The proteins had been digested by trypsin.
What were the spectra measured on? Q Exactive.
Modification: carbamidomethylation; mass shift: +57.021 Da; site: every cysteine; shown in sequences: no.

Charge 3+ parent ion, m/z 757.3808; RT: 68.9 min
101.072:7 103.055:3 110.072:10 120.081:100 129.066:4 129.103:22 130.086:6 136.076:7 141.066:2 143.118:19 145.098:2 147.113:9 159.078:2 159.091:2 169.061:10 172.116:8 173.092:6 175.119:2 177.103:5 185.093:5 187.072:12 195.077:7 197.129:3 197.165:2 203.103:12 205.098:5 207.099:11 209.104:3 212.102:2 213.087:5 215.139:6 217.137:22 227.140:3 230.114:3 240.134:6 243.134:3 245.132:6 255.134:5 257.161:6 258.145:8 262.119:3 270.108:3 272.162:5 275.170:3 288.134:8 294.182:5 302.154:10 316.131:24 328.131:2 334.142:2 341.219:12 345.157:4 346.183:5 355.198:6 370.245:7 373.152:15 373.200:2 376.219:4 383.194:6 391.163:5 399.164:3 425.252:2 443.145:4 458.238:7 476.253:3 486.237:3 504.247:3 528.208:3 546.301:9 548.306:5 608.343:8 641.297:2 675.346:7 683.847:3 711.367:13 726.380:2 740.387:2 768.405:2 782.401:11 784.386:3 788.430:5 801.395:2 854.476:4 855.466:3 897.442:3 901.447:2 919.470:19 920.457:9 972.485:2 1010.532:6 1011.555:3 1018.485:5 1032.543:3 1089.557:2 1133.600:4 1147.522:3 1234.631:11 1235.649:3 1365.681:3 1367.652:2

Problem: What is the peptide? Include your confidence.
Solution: KQIPWDELLEDDIETVGNR
How sure: 99%

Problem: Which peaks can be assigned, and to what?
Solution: 175.119 -> y1 | 346.183 -> y3 | 546.301 -> y5 | 675.346 -> y6 | 788.430 -> y7 | 1018.485 -> y9 | 1147.522 -> y10 | 257.161 -> b2 | 370.245 -> b3 | 768.405 -> b6 | 897.442 -> b7 | 1010.532 -> b8 | 240.134 -> b2-NH3 | 120.081 -> b2-H2O++ | 258.145 -> internal TVG | 399.164 -> internal PWD | 528.208 -> internal PWDE | 641.297 -> internal PWDEL | 101.072 -> Q immonium | 159.091 -> W immonium
Probable second peptide in the scan: EGFGIETGLMTTIHAYTATQK [z=3] - 147.113 -> y1 | 187.072 -> b2 | 275.170 -> y2 | 334.142 -> b3 | 376.219 -> y3 | 391.163 -> b4 | 504.247 -> b5 | 548.306 -> y5 | 711.367 -> y6 | 782.401 -> y7 | 919.470 -> y8 | 1032.543 -> y9 | 1133.600 -> y10 | 1365.681 -> y12